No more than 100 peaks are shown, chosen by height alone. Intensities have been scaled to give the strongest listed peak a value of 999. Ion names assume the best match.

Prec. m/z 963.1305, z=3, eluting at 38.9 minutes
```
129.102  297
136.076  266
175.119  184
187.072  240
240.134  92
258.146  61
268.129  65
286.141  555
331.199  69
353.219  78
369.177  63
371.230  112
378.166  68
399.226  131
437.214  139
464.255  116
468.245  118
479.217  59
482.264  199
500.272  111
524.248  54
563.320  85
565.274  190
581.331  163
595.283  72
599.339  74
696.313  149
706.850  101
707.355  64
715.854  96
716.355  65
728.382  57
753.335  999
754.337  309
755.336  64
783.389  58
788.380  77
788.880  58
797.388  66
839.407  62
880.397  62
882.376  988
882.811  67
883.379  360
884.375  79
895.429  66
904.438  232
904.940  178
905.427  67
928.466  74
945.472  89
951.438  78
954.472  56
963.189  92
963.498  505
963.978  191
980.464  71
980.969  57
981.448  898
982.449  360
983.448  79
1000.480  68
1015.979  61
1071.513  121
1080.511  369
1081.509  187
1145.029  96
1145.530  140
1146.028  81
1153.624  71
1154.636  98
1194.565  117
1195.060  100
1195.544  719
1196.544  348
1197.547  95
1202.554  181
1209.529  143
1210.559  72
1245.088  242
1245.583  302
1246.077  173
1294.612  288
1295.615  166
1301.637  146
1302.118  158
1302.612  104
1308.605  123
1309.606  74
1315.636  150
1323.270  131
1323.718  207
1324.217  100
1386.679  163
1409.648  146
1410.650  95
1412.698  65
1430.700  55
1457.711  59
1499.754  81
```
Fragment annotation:
175.119  y(1) +R
437.214  y(3) +FD
565.274  y(4) +Q
696.313  y(5) +M
753.335  y(6) +G
882.376  y(7) +E
981.448  y(8) +V
1080.511  y(9) +V
1195.544  y(10) +D
1294.612  y(11) +V
980.464  y(17)^2+
1015.979  y(18)^2+ +A
1145.029  y(20)^2+ +EE
1194.565  y(21)^2+ +V
1245.088  y(22)^2+ +T
1301.637  y(23)^2+ +I
187.072  b(2) +EG
286.141  b(3) +V
399.226  b(4) +I
500.272  b(5) +T
599.339  b(6) +V
728.382  b(7) +E
928.466  b(9) +EA
1430.700  b(14)
715.854  b(14)^2+
797.388  b(15)^2+ +Y
904.438  b(17)^2+ +VD
1071.513  y(19)-H2O^2+
268.129  b(3)-H2O
482.264  b(5)-H2O
581.331  b(6)-H2O
839.407  b(8)-H2O
1412.698  b(14)-H2O
706.850  b(14)-H2O^2+
788.380  b(15)-H2O^2+
895.429  b(17)-H2O^2+
258.146  a(3)
371.230  a(4)
378.166  int. YVD
479.217  int. DTYV
136.076  imm(Y)
707.355  b(14)-H2O^2+ M+1
716.355  b(14)^2+ M+1
754.337  y(6) M+1
755.336  y(6) M+2
788.880  b(15)-H2O^2+ M+1
883.379  y(7) M+1
884.375  y(7) M+2
904.940  b(17)^2+ M+1
980.969  y(17)^2+ M+1
982.449  y(8) M+1
983.448  y(8) M+2
1081.509  y(9) M+1
1145.530  y(20)^2+ M+1
1146.028  y(20)^2+ M+2
1195.060  y(21)^2+ M+1
1196.544  y(10) M+1
1197.547  y(10) M+2
1245.583  y(22)^2+ M+1
1246.077  y(22)^2+ M+2
1295.615  y(11) M+1
Proposed peptide: EGVITVEEAKGTDTYVDVVEGMQFDR (confidence 99%)
Modifications: none
Theoretical neutral mass: 2886.3593 Da
Bonds covered: 19 of 25
From protein: Chaperonin GroEL (groEL, F0RCC5)
Residues: 172-197
Organism: Cellulophaga lytica
Precursor neutral mass: 2886.370 Da

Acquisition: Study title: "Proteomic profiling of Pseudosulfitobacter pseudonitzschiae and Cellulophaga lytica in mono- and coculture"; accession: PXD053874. Species listed for the study: Cellulophaga lytica and Pseudosulfitobacter pseudonitzschiae. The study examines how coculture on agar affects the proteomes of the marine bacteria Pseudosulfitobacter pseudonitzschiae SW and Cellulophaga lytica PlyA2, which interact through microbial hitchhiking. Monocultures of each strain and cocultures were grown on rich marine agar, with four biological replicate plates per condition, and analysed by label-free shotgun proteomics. Experimental condition: material: cells from agar colonies; medium: RMAR agar (1.2% agar). Cleavage enzyme: trypsin. Precursors were fragmented using HCD; instrument: Orbitrap Exploris 480.